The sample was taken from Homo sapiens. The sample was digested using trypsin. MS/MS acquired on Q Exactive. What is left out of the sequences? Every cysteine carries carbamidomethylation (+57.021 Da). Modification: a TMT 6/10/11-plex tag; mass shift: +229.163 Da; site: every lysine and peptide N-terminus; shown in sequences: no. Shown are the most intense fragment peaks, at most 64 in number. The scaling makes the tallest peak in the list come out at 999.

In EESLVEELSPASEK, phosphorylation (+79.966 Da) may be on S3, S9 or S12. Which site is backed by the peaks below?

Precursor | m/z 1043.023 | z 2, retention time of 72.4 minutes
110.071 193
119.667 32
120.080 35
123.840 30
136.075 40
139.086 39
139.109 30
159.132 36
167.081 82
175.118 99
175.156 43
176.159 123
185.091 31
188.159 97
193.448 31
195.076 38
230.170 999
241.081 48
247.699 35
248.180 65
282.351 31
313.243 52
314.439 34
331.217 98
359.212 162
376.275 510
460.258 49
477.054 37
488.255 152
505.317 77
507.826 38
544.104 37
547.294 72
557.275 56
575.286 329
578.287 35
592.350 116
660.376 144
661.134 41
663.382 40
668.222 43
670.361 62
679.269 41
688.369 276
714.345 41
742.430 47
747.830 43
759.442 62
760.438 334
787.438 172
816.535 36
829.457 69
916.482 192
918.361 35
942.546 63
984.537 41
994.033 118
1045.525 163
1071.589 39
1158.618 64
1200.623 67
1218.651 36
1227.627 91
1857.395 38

Agreement with y3 at 592.350, y4 at 663.382 and y5 at 760.438 is found for S9 but not for S12. Placement on S9 fits b3 at 575.286, b4 at 688.369 and b6 at 916.482; placement on S3 does not. Site assignment: S9 (EESLVEELS[Phospho]PASEK).

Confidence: 0.99
Peak labels: 376.275: y1, 505.317: y2, 592.350: y3, 663.382: y4, 760.438: y5, 359.212: b1, 488.255: b2, 575.286: b3, 688.369: b4, 787.438: b5, 916.482: b6, 1045.525: b7, 1158.618: b8, 742.430: y5-18, 829.457: y6-98, 942.546: y7-98, 1071.589: y8-98, 1200.623: y9-98, 557.275: b3-18, 670.361: b4-18, 1227.627: b9-98, 331.217: a1, 460.258: a2, 547.294: a3, 660.376: a4, 759.442: a5, 994.033: parent-98^2, 230.170: tag ion